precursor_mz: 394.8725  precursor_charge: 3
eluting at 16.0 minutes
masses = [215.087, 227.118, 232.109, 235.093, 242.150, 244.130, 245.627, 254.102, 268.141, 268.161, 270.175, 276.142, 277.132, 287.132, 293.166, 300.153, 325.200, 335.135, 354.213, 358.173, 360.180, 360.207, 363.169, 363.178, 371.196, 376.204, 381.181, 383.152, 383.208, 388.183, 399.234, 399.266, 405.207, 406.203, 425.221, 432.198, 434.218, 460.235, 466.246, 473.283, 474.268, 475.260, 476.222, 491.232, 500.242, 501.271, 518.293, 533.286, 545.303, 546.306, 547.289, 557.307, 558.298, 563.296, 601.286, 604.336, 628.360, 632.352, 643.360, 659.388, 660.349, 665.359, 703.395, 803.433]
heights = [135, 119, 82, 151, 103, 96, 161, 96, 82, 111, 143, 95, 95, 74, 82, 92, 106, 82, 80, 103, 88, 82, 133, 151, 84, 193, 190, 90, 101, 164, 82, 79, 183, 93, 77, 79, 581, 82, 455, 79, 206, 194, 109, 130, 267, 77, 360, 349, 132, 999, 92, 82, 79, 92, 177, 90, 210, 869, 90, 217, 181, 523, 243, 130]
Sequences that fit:
1. HGVSHFITER [0.90]
Mods: none
Chemical formula: C52H79N17O15
Calculated monoisotopic mass: 1181.5942 Da
Share of listed intensity explained: 19%
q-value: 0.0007
From protein: Succinate dehydrogenase hydrophobic membrane anchor subunit (CCNA_03643, A0A0H3CDM8)
Residues: 39-48
Precursor neutral mass: 1181.596 Da
Marked peaks:
  276.14 b3-H2O+
  287.13 y2-NH3+
  363.18 b4-H2O+
  381.18 b4+
  388.18 y3-NH3+
  405.21 y3+
  500.24 b5-H2O+
  501.27 y4-NH3+
  518.29 y4+
  665.36 y5+

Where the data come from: This sample is of Caulobacter vibrioides NA1000 origin. Conditions of this sample: strain: NA1000; medium: PYE. Proteolysis was carried out with trypsin. Instrument for these spectra: timsTOF Pro.